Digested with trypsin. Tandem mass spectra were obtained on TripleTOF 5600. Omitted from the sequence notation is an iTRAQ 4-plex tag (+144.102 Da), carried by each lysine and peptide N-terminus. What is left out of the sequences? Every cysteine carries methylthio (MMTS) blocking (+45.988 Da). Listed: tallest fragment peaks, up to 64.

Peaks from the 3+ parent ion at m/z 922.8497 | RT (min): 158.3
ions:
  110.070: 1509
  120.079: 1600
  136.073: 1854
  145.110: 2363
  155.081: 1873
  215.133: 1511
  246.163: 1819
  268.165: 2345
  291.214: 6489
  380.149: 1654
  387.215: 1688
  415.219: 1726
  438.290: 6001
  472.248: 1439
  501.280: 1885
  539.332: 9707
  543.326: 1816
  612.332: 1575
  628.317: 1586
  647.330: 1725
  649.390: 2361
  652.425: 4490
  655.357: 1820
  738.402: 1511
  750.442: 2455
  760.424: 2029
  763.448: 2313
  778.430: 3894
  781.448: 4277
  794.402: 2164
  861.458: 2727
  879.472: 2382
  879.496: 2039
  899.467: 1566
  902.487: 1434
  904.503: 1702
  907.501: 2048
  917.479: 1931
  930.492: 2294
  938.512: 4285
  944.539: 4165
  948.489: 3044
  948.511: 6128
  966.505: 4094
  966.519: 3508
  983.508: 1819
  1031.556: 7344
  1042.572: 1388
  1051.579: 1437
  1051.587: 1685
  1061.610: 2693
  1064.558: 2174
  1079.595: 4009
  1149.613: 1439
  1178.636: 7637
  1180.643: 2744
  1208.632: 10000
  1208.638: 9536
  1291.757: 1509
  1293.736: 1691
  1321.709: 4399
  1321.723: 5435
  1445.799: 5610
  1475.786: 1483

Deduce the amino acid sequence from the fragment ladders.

Precursor: m/z 922.8497; charge: 3+; neutral mass: 2765.527 Da.

Here is the y series, read from the C-terminus and starting from water plus a proton (19.018):
y1 291.214: +272.196 = K(+144.10)
y2 438.290: +147.076 = F
y3 539.332: +101.042 = T
y4 652.425: +113.093 = L/I
y6 944.539: +292.114 = possibly E + Y (order not shown)
y7 1031.556: +87.017 = S
y8 1178.636: +147.080 = F
y 1445.799: +267.163 = an unresolved gap
Subtracting the last y ion from MH+: 1320.74 = an unresolved gap

Stepping through the b ions from the N-terminus, beginning from a proton (1.007):
b 649.390: +648.383 = an unresolved gap
b 778.430: +129.040 = E
b 879.496: +101.066 = T
b 966.519: +87.023 = S
b 1079.595: +113.076 = L/I
b 1208.638: +129.043 = E
b 1321.723: +113.085 = L/I
b 1475.786: +154.063 = possibly G + P (order not shown)

Given the precursor mass, the b ion at 1475.786 and the y ion at 1178.636 break bonds that are 113.12 apart: L/I

That gives {648.383}ETSLEL{154.063}LFS{292.114}LTFK; these steps do not settle the rest. L is written for L/I.

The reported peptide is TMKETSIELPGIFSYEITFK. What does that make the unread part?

(itraq4)-TMK(itraq4) accounts for the 648.383 gap (calc. 648.387).
PG accounts for the 154.063 gap (calc. 154.074).
YE accounts for the 292.114 gap (calc. 292.106).
Calculated mass 2765.493 Da; observed 2765.527 Da.

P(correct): 99%
Peak labels:
- 120.079: Imm-F
- 145.110: whole tag
- 155.081: internal-PG
- 268.165: internal-LPG
- 291.214: y(1)
- 438.290: y(2)
- 539.332: y(3)
- 649.390: b(3)
- 652.425: y(4)
- 738.402: b(11)^2+
- 750.442: a(4)
- 760.424: b(4)-H2O
- 763.448: y(5)-H2O
- 778.430: b(4)
- 781.448: y(5)
- 861.458: b(5)-H2O
- 879.496: b(5)
- 944.539: y(6)
- 948.511: b(6)-H2O
- 966.519: b(6)
- 1031.556: y(7)
- 1061.610: b(7)-H2O
- 1079.595: b(7)
- 1178.636: y(8)
- 1180.643: a(8)
- 1208.638: b(8)
- 1293.736: a(9)
- 1321.723: b(9)
- 1445.799: y(11)
- 1475.786: b(11)